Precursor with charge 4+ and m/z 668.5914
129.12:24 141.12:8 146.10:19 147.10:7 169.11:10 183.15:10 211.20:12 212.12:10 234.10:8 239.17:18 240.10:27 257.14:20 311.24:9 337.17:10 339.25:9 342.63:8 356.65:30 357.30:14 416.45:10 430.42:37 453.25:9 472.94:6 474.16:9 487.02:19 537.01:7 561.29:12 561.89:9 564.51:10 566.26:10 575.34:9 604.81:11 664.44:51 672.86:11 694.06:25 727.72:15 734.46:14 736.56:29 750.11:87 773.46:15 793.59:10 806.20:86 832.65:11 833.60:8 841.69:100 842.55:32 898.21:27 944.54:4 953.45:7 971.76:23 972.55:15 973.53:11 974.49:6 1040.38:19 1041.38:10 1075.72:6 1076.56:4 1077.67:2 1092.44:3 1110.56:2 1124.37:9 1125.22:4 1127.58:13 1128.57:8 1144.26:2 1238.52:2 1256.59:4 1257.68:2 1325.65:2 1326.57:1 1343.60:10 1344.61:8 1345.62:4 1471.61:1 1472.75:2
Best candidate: QQPAPAHFLPIQSESSTFDRVTSK
Confidence: 0.99
Could also be: none
Modifications: none; Theoretical neutral mass: 2670.3402 Da; Precursor error: -1.4 ppm; Explained intensity: 62%; Cleavages seen: 13 of 23; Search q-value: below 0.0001; Species: Mus musculus
What each peak is: y1-H2O or b2++ at 129.12; y2 at 234.10; b2-H2O at 239.17; b2-NH3 at 240.10; b2 at 257.14; b3-NH3 at 337.17; b8-H2O++ at 430.42; y10++ at 564.51; b6-H2O at 575.34; parent-H2O++++ at 664.44; y18+++ at 694.06; y13++ at 736.56; y20+++ at 750.11; y22+++ at 806.20; y15-H2O++ at 832.65; y15++ at 841.69; y16++ at 898.21; y8 at 953.45; y17++ at 971.76; y18++ or y9 at 1040.38; y19++ at 1075.72; y20++ at 1124.37; y10 at 1127.58; y10 13C at 1128.57; y11 at 1256.59; y11 13C at 1257.68; y12 at 1343.60; y12 13C at 1344.61; y13 at 1471.61

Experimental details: Species sampled: Mus musculus. Sample conditions: strain: TX1072 female embryonic stem cell line or derived clone; material: embryonic stem cell nuclear extract; extract: anti-FLAG immunoprecipitation, on-bead digest. The proteins were cleaved with trypsin. Run on Orbitrap Fusion, fragmented with HCD. Fragment masses are of low resolution, good to about 0.5 m/z.